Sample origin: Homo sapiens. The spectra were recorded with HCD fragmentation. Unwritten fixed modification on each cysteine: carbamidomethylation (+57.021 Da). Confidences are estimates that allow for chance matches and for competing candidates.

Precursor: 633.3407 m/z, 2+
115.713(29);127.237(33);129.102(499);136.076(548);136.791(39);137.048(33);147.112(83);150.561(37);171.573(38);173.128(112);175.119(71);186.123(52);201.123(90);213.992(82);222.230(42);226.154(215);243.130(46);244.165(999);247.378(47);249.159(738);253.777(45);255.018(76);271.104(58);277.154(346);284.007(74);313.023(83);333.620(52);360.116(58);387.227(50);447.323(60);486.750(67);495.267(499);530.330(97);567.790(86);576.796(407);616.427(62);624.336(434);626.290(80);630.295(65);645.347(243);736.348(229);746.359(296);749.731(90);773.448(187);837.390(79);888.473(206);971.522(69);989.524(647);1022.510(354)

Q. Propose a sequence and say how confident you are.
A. LYTDKDTGKPK - secure, 99%

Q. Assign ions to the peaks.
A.
244.165  y2
249.159  a2
989.524  y9
136.076  Y immonium
129.102  y1-18
495.267  y9^2
624.336  precursor-18^2
576.796  y10^2
1022.510  b9
277.154  b2
645.347  y6
736.348  b6
226.154  y2-18
888.473  y8
773.448  y7
530.330  y5
567.790  y10-18^2
147.112  y1
837.390  b7
971.522  y9-18
486.750  y9-17^2
186.123  int. GK
387.227  y7^2

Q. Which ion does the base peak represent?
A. Assignment for m/z 244.165: y2, i.e. the last 2 residues (PK), charge 1+.